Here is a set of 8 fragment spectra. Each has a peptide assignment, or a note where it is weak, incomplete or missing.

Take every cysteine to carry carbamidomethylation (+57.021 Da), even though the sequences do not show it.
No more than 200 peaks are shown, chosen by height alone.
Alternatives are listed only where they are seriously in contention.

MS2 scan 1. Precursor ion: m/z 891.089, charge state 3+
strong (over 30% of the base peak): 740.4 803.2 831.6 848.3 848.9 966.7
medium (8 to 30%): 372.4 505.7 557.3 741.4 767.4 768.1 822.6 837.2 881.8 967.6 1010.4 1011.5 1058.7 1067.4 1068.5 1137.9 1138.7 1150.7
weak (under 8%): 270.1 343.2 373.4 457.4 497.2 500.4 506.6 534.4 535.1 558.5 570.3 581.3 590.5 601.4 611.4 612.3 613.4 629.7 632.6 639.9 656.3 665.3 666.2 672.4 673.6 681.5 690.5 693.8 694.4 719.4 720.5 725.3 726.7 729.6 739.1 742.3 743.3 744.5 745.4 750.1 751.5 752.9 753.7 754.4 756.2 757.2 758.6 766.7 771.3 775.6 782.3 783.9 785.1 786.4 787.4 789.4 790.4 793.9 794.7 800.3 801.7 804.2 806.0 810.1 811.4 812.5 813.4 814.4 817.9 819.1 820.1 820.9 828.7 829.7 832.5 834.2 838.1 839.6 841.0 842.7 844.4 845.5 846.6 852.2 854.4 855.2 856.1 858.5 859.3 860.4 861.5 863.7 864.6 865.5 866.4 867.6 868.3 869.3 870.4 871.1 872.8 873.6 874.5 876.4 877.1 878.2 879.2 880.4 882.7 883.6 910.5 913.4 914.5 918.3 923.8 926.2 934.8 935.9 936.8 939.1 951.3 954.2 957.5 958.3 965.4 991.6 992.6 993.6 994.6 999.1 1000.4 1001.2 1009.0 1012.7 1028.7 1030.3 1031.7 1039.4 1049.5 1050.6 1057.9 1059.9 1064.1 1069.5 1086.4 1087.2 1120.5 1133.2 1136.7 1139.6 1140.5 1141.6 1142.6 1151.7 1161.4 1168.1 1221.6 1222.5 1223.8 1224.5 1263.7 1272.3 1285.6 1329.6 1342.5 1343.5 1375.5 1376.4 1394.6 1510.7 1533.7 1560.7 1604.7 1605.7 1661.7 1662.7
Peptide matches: no reliable match

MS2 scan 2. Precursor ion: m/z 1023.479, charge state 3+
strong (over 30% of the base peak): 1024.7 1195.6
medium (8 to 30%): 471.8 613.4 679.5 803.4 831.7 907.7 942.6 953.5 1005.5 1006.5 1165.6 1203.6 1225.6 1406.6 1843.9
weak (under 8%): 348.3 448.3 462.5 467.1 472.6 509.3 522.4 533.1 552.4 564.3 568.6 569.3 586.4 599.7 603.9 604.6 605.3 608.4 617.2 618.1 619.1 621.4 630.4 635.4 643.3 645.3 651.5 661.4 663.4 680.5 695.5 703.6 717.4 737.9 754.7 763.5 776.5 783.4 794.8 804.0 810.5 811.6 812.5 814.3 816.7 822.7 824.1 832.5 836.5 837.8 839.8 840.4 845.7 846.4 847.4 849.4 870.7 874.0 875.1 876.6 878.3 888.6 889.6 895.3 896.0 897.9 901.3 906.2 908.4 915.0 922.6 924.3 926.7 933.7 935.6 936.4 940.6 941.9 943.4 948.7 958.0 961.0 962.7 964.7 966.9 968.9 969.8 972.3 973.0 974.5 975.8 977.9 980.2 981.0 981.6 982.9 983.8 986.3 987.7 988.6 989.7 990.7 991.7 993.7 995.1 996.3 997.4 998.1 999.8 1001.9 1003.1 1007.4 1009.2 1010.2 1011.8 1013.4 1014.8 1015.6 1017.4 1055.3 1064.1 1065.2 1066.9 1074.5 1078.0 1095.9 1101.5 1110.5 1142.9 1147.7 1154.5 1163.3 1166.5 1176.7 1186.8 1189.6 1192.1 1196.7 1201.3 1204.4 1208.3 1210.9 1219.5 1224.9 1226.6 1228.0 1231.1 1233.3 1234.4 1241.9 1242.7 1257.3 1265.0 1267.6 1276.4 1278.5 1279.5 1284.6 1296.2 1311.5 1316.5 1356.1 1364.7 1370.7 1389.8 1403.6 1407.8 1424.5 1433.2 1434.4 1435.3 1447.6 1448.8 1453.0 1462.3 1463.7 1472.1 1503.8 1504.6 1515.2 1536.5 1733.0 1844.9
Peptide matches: unassigned

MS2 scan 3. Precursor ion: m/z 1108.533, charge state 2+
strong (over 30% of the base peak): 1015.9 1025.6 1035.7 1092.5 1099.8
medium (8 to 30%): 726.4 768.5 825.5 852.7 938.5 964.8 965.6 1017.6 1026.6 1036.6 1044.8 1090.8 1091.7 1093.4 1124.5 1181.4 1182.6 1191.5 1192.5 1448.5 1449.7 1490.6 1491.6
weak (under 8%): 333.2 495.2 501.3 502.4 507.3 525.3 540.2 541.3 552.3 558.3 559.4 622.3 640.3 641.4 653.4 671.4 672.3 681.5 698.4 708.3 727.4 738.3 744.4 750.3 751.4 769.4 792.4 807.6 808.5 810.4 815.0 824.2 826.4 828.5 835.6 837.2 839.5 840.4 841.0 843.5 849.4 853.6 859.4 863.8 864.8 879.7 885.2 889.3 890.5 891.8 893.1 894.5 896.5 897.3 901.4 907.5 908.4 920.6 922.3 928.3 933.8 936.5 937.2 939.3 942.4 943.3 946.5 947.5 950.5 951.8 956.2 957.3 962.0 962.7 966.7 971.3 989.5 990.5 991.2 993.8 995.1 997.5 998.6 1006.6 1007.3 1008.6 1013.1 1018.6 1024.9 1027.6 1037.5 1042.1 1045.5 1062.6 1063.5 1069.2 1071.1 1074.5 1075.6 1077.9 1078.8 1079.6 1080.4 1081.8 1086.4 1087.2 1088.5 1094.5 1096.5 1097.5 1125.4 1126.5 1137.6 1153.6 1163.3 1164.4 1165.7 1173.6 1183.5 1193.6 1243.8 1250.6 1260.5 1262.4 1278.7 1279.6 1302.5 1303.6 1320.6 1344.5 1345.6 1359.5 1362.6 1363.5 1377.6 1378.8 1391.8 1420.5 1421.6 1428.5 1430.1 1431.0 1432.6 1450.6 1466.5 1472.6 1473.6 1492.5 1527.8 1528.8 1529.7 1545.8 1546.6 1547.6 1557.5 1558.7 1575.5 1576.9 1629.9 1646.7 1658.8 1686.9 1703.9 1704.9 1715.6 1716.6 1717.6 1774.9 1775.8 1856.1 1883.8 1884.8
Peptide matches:
* GETGPAGRP(+15.99)GEVGPP(+15.99)GPP(+15.99)GPAGEK (0.95)
Modifications: oxidation on P9, oxidation on P15 and oxidation on P18
Elemental formula: C93H146N28O35
Calculated mass: 2215.0505 Da
Intensity explained: 67%
Bond coverage: 17 of 23
Organism: Homo sapiens
Stretches of unproven order: G1-E2, P5-A6, G7-R8, P20-A21, G22-K24
Explained peaks: 501.3: y5; 502.4: y5 13C; 540.2: y6-H2O; 541.3: y6-H2O 13C; 558.3: y6; 559.4: y6 13C; 671.4: y7; 672.3: y7 13C; 726.4: b8; 727.4: b8 13C; 750.3: y8-H2O; 751.4: y8-H2O 13C; 768.5: y8; 769.4: y8 13C; 825.5: y9; 826.4: y9 13C; 839.5: b9; 840.4: b9 13C; 852.7: y18^2; 896.5: b10; 897.3: b10 13C; 936.5: y20^2; 938.5: y10; 939.3: y10 13C; 964.8: y21^2; 997.5: a11; 1007.3: b11-H2O; 1015.9: y22^2; 1017.6: y11-H2O; 1018.6: y11-H2O 13C; 1025.6: b11; 1026.6: b11 13C; 1035.7: y11 or b23^2; 1074.5: y12-H2O; 1075.6: y12-H2O 13C; 1092.5: y12; 1093.4: y12 13C; 1099.8: p-H2O^2; 1124.5: b12; 1125.4: b12 13C; 1181.4: b13; 1182.6: b13 13C; 1191.5: y13; 1192.5: y13 13C; 1278.7: b14; 1279.6: b14 13C; 1448.5: b16; 1449.7: b16 13C; 1472.6: y16-H2O; 1490.6: y16; 1491.6: y16 13C; 1545.8: b17; 1546.6: b17 13C; 1703.9: y18; 1704.9: y18 13C; 1883.8: b21; 1884.8: b21 13C

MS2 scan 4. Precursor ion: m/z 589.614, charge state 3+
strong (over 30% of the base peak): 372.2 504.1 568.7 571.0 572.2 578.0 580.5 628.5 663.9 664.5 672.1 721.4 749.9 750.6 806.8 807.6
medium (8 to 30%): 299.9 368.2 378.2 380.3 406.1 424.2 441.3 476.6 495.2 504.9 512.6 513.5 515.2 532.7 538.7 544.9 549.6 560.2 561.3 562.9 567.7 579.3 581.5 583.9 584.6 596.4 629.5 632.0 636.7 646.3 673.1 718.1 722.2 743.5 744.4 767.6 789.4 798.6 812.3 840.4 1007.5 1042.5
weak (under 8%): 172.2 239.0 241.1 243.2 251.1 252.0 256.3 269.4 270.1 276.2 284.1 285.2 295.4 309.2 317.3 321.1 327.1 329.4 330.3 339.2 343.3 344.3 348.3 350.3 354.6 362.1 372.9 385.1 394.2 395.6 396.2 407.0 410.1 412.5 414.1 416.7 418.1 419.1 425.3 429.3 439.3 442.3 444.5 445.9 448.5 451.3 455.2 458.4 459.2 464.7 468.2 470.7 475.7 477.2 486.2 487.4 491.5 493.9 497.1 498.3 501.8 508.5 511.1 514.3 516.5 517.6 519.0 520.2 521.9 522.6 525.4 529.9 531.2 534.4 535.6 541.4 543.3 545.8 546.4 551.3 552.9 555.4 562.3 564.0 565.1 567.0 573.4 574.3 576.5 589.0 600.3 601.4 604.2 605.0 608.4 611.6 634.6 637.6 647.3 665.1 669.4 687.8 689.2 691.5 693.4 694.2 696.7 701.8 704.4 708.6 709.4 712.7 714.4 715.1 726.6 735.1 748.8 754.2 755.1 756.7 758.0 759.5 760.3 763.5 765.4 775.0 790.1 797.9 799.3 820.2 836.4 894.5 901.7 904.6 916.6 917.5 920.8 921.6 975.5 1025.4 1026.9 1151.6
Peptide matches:
* GPNGDAGRP(+15.99)GEPGLM(+15.99)GPR (0.80)
* GPNGDAGRP(+15.99)GEPGLMGP(+15.99)R (0.15)
Organism: Homo sapiens
Explained peaks (first sequence): 372.2: y7^2; 424.2: b5-NH3; 425.3: b5-NH3 13C; 441.3: b5; 495.2: b6-NH3; 538.7: y16^3; 561.3: b12^2; 571.0: y17^3; 583.9: p-H2O^3; 628.5: y12^2; 646.3: y6 or b14^2; 663.9: y13^2; 721.4: y14^2; 743.5: y7; 744.4: y7 13C; 749.9: y15^2; 806.8: y16^2; 1042.5: y10

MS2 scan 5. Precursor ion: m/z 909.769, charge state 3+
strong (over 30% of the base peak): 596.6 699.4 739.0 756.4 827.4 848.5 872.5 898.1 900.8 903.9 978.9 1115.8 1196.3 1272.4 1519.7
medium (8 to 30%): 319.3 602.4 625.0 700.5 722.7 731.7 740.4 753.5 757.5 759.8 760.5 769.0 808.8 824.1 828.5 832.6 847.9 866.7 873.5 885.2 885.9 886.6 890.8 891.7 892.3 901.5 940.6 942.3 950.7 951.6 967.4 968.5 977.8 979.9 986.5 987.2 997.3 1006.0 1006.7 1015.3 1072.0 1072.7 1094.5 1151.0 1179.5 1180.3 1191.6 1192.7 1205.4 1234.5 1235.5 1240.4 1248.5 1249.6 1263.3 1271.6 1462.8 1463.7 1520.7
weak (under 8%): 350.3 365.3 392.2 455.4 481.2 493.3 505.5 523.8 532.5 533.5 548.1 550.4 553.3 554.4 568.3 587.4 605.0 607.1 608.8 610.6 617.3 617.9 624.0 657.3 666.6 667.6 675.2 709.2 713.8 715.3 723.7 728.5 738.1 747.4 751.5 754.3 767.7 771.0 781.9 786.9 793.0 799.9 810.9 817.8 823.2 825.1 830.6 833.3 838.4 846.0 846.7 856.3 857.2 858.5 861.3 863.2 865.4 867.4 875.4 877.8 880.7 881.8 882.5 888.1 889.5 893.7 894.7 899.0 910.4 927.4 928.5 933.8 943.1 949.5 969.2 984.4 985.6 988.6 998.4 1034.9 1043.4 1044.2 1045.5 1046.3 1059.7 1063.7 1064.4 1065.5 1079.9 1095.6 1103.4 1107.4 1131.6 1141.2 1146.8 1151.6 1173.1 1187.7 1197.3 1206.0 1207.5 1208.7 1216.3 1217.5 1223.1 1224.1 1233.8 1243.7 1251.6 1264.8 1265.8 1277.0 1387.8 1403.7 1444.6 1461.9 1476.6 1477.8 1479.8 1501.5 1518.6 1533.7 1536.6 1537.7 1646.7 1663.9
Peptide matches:
* QGPSGASGERGPPGPM(+15.99)GPPGLAGPPGESGR (0.35)
* QGPSGASGERGPP(+15.99)GPMGPPGLAGPPGESGR (0.30)
* QGPSGASGERGPPGP(+15.99)MGPPGLAGPPGESGR (0.20)
* QGPSGASGERGP(+15.99)PGPMGPPGLAGPPGESGR (0.10)
Organism: Homo sapiens
Explained peaks (first sequence): 319.3: y3; 568.3: b7-NH3; 596.6: y13^2; 602.4: y6; 625.0: y14^2; 699.4: y7; 700.5: y7 13C; 740.4: b16^2; 756.4: y8; 757.5: y8 13C; 759.8: b17-H2O^2; 769.0: b17^2; 824.1: y18^2; 827.4: y9; 828.5: y9 13C; 848.5: y28^3; 872.5: y19^2; 900.8: y20^2; 903.9: p-H2O^3; 927.4: b10; 940.6: y10; 967.4: b11-NH3; 968.5: b11-NH3 13C; 978.9: y21^2; 984.4: b11; 986.5: b22^2; 1006.0: b23-H2O^2; 1015.3: b23^2; 1072.0: y23^2; 1094.5: y12; 1095.6: y12 13C; 1115.8: y24^2; 1151.0: y25^2; 1179.5: y26^2; 1191.6: y13; 1192.7: y13 13C; 1196.3: b27-H2O^2; 1205.4: b27^2; 1248.5: b28^2 or y14; 1271.6: y28^2; 1479.8: b16; 1536.6: b17; 1646.7: y18

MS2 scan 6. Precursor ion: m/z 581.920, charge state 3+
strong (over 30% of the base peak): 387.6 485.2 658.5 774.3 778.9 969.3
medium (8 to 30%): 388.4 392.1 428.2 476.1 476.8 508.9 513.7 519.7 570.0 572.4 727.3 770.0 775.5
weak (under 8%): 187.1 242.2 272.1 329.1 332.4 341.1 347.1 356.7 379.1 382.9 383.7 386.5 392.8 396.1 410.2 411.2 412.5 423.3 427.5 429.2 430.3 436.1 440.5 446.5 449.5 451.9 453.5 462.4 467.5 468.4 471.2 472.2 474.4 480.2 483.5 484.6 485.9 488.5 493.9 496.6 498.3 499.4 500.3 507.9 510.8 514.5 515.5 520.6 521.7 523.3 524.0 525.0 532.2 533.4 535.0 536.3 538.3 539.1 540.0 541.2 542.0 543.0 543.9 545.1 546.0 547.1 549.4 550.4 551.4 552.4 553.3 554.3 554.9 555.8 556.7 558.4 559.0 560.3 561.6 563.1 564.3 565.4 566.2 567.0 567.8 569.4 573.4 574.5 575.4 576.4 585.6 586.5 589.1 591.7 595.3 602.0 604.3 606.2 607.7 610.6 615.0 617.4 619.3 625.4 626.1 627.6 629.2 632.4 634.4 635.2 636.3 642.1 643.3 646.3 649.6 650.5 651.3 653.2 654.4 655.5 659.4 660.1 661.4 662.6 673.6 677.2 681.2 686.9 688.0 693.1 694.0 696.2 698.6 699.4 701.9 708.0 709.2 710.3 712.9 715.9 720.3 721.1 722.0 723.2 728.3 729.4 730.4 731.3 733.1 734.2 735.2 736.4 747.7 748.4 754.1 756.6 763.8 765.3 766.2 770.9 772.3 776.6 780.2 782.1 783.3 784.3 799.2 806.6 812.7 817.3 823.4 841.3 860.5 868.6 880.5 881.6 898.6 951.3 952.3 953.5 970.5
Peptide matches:
* GEPGSP(+15.99)GENGAP(+15.99)GQM(+15.99)GPR picked at isotope +1 (0.98)
Modifications: oxidation on P6, oxidation on P12 and oxidation on M15
Elemental formula: C68H107N23O29S
Calculated mass: 1741.7326 Da
Intensity explained: 54%
Bond coverage: 10 of 17
Organism: Homo sapiens
Stretches of unproven order: G1-E2, P3-G4, G7-E8, G10-A11, P12-G13, G16-R18
Explained peaks: 187.1: b2; 329.1: y3; 387.6: y7^2; 410.2: b5-H2O; 428.2: b5; 429.2: b5 13C; 476.1: y4; 485.2: b11^2; 508.9: y10^2; 541.2: b6; 570.0: b13^2; 658.5: y13^2; 701.9: y14^2; 727.3: b8; 728.3: b8 13C; 770.0: y16-H2O^2; 774.3: y7; 775.5: y7 13C; 778.9: y16^2; 841.3: b9; 969.3: b11

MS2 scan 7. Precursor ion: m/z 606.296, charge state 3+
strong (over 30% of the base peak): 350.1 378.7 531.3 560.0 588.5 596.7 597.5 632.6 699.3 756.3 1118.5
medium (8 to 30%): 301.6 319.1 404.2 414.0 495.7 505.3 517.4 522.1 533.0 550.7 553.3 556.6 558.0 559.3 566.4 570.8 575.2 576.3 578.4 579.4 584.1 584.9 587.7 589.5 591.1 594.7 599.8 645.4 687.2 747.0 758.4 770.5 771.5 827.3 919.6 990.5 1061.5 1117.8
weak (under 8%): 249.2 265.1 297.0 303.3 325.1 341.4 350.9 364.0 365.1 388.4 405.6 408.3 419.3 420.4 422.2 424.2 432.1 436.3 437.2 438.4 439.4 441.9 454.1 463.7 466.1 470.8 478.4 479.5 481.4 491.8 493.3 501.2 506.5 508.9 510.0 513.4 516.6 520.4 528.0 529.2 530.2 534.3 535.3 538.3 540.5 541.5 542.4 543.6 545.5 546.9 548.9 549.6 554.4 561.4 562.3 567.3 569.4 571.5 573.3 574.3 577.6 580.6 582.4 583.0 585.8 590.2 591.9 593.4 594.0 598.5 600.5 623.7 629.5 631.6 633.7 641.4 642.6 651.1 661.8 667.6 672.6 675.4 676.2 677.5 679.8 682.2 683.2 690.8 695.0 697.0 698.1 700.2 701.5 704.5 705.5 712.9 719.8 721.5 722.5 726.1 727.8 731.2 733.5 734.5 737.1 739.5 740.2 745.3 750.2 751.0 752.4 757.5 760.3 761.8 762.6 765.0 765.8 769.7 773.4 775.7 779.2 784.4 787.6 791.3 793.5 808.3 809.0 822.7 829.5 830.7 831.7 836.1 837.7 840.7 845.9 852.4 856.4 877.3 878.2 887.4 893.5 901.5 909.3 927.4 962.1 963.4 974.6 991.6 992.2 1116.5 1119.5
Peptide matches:
* GP(+15.99)PGPMGP(+15.99)PGLAGPPGESGR (0.20)
* GPP(+15.99)GPMGP(+15.99)PGLAGPPGESGR (0.20)
* GP(+15.99)PGPMGPP(+15.99)GLAGPPGESGR (0.15)
* GPP(+15.99)GPMGPP(+15.99)GLAGPPGESGR (0.15)
* none of these (0.30)
Explained peaks (first sequence): 319.1: y3; 350.1: y7^2; 378.7: y8^2; 404.2: b5-H2O; 422.2: b5; 495.7: b11^2; 505.3: y5; 531.3: b12^2; 550.7: b13-H2O^2; 553.3: b6; 554.4: b6 13C; 560.0: b13^2; 632.6: y14^2; 699.3: y7; 700.2: y7 13C; 747.0: y16^2; 756.3: y8; 757.5: y8 13C; 827.3: y9; 990.5: b11; 991.6: b11 13C; 1061.5: b12; 1118.5: b13; 1119.5: b13 13C

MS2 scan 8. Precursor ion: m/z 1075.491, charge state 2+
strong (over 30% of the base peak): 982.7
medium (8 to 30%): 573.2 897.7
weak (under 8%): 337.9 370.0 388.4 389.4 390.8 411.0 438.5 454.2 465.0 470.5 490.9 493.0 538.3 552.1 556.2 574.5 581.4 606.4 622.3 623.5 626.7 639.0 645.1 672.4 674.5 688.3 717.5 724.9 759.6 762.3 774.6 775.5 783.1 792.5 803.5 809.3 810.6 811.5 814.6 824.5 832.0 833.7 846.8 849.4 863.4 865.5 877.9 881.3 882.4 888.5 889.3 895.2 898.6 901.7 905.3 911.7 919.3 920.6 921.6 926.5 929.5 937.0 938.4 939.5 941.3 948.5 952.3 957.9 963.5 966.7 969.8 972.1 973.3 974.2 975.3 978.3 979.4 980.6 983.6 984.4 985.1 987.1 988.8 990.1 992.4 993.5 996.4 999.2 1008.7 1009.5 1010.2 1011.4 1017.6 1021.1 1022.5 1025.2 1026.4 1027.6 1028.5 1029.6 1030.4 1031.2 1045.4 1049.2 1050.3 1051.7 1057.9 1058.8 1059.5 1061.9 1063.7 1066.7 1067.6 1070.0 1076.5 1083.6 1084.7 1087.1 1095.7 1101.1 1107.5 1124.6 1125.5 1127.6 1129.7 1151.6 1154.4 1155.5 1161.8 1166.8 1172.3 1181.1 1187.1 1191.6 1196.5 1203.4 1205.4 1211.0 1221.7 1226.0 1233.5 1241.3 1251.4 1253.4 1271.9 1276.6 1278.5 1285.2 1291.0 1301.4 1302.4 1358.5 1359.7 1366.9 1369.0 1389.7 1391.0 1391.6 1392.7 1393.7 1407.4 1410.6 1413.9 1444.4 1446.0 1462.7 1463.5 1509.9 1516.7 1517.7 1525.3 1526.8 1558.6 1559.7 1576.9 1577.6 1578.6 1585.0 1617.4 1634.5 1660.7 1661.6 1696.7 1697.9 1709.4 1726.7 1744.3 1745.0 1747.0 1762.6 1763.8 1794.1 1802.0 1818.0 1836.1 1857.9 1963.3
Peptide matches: no reliable match

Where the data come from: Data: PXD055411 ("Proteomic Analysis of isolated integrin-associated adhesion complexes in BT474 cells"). This one is from Homo sapiens. Isolated adhesion complexes digested to peptides; nanoACQUITY UPLC with 0.1% formic acid/acetonitrile gradient, LTQ-Orbitrap XL, Orbitrap MS at 30,000 resolution, top-12 ion trap MS/MS, dynamic exclusion. The fragment scans are low resolution (about ±0.5 m/z).